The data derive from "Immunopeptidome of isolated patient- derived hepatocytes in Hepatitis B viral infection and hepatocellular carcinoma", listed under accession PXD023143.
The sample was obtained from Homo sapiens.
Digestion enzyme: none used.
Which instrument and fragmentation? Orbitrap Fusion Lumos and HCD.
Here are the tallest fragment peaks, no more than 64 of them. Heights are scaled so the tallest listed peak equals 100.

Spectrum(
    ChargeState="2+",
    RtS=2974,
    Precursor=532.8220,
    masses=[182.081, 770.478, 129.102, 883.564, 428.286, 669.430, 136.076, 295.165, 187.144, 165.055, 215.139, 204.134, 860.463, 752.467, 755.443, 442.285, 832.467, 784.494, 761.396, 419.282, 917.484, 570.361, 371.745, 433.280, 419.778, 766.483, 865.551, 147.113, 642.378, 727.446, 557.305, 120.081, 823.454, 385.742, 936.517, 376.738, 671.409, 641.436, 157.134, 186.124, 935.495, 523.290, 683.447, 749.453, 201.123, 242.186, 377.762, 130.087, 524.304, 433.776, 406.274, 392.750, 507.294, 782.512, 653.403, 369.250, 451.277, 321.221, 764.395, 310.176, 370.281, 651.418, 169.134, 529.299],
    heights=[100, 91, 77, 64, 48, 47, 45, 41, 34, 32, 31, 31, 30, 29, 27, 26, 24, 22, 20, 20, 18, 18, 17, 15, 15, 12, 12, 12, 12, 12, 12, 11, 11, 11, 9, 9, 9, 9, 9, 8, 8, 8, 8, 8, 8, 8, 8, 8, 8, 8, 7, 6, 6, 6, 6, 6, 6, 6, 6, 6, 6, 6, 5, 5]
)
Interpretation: KLKEAVTLY
Confidence in the match: firm
Lower-ranked matches: -
Modified residues: none | Calculated monoisotopic mass: 1063.6277 Da | Error: +1.6 ppm | Bonds covered: 6 of 8 | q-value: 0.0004 | Protein match: F-box only protein 38 (FBXO38, Q6PIJ6) | Species: Homo sapiens | Neutral mass: 1063.629 Da
Assigned peaks: Y immonium (136.08), y1 (182.08), int. TL-CO (187.14), int. VT (201.12), int. TL (215.14), b2 (242.19), y2 (295.17), b3 (370.28), b7-H2O^2 (376.74), b7^2 (385.74), b8-H2O^2 (433.28), b8-NH3^2 (433.78), b8^2 (442.29), parent-NH3^2 (524.30), b5 (570.36), a6 (641.44), b6-H2O (651.42), b6 (669.43), b7-H2O (752.47), b7 (770.48), y7 (823.45), b8-H2O (865.55), b8 (883.56)